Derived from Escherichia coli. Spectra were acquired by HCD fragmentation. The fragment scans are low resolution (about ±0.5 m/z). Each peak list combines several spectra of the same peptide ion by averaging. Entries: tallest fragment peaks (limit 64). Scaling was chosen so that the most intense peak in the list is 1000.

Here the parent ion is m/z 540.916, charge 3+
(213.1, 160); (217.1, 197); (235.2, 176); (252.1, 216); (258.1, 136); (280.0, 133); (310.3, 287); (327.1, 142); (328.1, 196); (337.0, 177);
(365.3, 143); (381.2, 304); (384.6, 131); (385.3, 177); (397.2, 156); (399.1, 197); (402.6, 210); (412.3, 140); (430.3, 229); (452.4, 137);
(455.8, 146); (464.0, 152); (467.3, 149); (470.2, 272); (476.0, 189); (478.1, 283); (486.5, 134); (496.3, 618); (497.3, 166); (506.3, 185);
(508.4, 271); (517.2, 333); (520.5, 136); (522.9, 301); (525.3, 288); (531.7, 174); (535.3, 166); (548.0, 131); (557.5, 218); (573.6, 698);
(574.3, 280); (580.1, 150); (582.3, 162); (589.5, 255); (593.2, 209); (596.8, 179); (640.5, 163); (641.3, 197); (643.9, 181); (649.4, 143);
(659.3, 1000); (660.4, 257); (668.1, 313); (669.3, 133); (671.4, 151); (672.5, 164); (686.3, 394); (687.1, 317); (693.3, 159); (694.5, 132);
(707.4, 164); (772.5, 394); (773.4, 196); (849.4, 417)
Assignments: y5 = 659.3, y4 = 496.3, b7 = 849.4, b6 = 686.3, y6 = 772.5, y3 = 381.2, y2 = 310.3, b4 = 470.2, y5 M+1 = 660.4, b2 = 252.1, y5-H2O = 641.3, b3 = 399.1, y6 M+1 = 773.4, y4 M+1 = 497.3
Best hit: NHFASEYIYN[Deamidated]AYK, 0.99
Modifications: deamidation on N10; Calculated mass: 1619.7256 Da; Cleavages seen: 9 of 12; From protein: Bifunctional aldehyde-alcohol dehydrogenase AdhE (adhE, P0A9Q7); Taxon: Escherichia coli